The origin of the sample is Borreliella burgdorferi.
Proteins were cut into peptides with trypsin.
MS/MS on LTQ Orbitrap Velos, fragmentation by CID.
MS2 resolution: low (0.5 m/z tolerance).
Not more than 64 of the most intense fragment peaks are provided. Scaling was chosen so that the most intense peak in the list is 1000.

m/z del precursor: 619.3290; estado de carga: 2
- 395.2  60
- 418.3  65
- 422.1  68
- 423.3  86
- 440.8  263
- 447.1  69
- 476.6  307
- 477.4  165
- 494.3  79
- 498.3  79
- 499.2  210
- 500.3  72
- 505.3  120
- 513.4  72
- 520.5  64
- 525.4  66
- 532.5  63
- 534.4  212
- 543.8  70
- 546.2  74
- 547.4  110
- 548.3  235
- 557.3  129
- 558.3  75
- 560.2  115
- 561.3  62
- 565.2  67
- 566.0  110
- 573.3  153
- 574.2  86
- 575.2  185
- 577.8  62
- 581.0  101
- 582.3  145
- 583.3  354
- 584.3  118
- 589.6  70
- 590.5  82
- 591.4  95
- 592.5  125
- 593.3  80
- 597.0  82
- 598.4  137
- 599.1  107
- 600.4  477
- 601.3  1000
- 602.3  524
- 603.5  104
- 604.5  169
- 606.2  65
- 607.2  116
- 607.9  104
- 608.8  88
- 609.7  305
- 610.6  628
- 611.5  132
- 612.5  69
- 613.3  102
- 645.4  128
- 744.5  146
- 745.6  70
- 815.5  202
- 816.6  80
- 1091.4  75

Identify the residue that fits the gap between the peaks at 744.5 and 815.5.
Subtraction gives 71.0, which matches the residue mass of alanine (A) (71.0).

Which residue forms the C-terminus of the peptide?
Lysine (K)

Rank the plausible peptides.
1. GIDHAVNLAAEK (prob. 0.99)

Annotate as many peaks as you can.
610.6 (parent-18^2); 476.6 (y9^2); 534.4 (y10^2); 815.5 (y8); 575.2 (b6-18); 744.5 (y7); 645.4 (y6); 423.3 (b4); 816.6 (y8 M+1); 494.3 (b5); 513.4 (y5-18); 745.6 (y7 M+1); 418.3 (y4); 395.2 (a4)

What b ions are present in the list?
b4 and b5.

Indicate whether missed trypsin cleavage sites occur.
Zero missed sites.

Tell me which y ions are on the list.
y4, y6, y7, y8, y9 and y10.

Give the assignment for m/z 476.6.
m/z 476.6 corresponds to y9^2, i.e. the last 9 residues (HAVNLAAEK), charge 2+.